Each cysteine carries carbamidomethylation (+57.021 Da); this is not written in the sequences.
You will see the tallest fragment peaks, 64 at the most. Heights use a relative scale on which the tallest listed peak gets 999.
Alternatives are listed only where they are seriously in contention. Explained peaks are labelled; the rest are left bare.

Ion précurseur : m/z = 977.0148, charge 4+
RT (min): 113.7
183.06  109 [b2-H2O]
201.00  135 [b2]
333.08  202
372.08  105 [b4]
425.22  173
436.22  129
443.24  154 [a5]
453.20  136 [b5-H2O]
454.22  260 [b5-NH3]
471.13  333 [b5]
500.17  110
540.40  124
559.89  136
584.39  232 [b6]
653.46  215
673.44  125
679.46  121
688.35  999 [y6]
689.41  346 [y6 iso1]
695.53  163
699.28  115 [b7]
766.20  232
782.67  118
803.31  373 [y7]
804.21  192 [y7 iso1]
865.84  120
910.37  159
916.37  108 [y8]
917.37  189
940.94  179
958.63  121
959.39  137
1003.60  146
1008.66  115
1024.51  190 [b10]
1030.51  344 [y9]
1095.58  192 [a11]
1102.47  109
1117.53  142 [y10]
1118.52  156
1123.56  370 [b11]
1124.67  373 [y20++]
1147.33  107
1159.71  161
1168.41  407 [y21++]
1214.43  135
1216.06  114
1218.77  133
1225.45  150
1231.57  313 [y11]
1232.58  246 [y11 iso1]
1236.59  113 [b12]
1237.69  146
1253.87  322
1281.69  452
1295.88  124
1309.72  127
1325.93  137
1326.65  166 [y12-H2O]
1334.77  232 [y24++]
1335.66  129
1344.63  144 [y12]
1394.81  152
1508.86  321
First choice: SLGNVIDPLDVIYGISLQGLHNQLLNSNLDPSEVEK selected as M+1 - 85% or anything else - 15%
Matched intensity: 53%
Precursor neutral mass: 3904.030 Da (M+1 peak)

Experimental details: This sample is of Homo sapiens origin. Conditions of this sample: material: skeletal muscle biopsy; clinical group: healthy (no neuromuscular disorder); extract: whole tissue protein lysate, tryptic digest. Digestion protease: trypsin. How were the spectra acquired? On Orbitrap Fusion Lumos, using HCD. The fragment scans are low resolution (about ±0.5 m/z).